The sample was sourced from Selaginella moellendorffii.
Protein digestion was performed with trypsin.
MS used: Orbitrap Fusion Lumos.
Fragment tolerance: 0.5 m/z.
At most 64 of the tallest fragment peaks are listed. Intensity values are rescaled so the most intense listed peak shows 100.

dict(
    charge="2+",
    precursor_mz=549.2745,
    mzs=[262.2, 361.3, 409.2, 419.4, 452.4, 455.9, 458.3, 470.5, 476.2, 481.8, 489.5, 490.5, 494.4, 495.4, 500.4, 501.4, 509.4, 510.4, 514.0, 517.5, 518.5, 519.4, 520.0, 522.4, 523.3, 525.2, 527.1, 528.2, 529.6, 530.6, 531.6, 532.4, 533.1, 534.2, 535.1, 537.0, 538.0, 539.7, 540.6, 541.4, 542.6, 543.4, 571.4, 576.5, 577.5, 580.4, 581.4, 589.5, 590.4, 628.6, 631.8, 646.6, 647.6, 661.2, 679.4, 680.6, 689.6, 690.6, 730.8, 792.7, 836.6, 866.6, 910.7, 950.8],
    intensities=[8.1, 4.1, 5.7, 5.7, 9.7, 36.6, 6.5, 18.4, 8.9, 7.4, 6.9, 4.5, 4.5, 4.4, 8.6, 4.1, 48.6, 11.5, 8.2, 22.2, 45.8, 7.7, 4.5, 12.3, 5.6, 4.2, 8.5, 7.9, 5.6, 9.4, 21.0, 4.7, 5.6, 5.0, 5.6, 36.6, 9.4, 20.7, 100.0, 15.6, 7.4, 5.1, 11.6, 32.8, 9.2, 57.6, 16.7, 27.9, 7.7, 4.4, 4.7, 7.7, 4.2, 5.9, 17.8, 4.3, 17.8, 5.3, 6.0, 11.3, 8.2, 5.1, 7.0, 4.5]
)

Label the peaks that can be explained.
y4 = 452.4, y5 +G = 509.4, y6 +A = 580.4, y7 +V = 679.4, y8 +L = 792.7, y9(2+) +M(+15.99) = 470.5, b4 = 419.4, b5 +V = 518.5, b6 +A = 589.5, b7 +G = 646.6, b9 +GY = 866.6, b5-H2O = 500.4, b6-H2O = 571.4, prec-H2O(2+) = 540.6, y5+i = 510.4, b5+i = 519.4, y6+i = 581.4, b6+i = 590.4, b7+i = 647.6

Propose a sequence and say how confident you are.
GTM(+15.99)LVAGGYGR
Confidence in the match: 99%

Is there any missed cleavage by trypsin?
No missed sites.

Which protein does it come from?
NADH:flavin oxidoreductase/NADH oxidase N-terminal domain-containing protein (SELMODRAFT_103671, D8RXF9), residues 314 to 324 (shared; other genes: 1).

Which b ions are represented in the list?
b4, b5, b6, b7 and b9.